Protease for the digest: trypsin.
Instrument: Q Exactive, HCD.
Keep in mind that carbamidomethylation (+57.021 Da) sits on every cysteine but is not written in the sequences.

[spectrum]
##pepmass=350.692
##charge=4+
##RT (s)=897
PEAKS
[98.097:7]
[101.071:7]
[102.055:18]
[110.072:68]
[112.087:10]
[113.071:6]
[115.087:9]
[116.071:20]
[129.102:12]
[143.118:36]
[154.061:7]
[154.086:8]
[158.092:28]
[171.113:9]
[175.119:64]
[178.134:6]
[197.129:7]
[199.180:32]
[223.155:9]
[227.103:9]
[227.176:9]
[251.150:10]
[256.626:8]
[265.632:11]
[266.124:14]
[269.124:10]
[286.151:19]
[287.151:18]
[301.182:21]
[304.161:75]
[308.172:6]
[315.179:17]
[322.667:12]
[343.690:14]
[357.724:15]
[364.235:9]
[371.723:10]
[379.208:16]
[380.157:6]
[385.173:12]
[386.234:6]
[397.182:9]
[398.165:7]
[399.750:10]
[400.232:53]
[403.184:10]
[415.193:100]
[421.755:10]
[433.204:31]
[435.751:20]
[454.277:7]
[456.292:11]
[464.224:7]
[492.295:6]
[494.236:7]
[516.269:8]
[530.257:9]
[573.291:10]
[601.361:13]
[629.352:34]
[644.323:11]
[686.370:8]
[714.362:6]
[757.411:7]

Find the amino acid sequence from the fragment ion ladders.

Converting the precursor at m/z 350.692 (4+) to neutral mass gives 1398.739 Da.

Here is the y series, read from the C-terminus and starting from water plus a proton (19.018):
y1 175.119: +156.101 = R
y2 304.161: +129.042 = E
y3 433.204: +129.043 = E
y4 530.257: +97.053 = P
Last y ion to MH+: 869.49 = a gap, left open

Stepping through the b ions from the N-terminus, beginning from a proton (1.007):
b2 227.176: +226.169 = possibly L/I + L/I
b3 364.235: +137.059 = H
b4 492.295: +128.060 = Q
b5 629.352: +137.057 = H

Given the precursor mass, the b ion at 629.352 and the y ion at 530.257 break bonds that are 241.14 apart: a gap, perhaps L/I + Q

So far the sequence reads [226.169]HQH[241.14]PEER, with masses in place of the unread parts.

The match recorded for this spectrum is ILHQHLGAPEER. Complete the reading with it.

- IL: calculated 226.168, observed 226.169
- LGA: calculated 241.143, observed 241.14
Its calculated mass is 1398.737 Da, and the precursor gives 1398.739.

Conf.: almost certain, 99%
Peak assignments: imm Q 101.071; imm E 102.055; imm H 110.072; imm R-NH3 112.087; LG-CO internal 143.118; y1-NH3 158.092; LG internal 171.113; y1 175.119; a2 199.180; LH-CO internal 223.155; PE internal 227.103; b2 227.176; LH internal 251.150; y4-H2O++ 256.626; y4++ 265.632; HQ internal 266.124; y2-H2O 286.151; y2 304.161; HLG internal 308.172; b5++ 315.179; b3 364.235; b6++ 371.723; LHQ internal 379.208; b7++ 400.232; HQH internal 403.184; y3-H2O 415.193; y3 433.204; b8++ 435.751; b4 492.295; LHQH internal 516.269; y4 530.257; a5 601.361; b5 629.352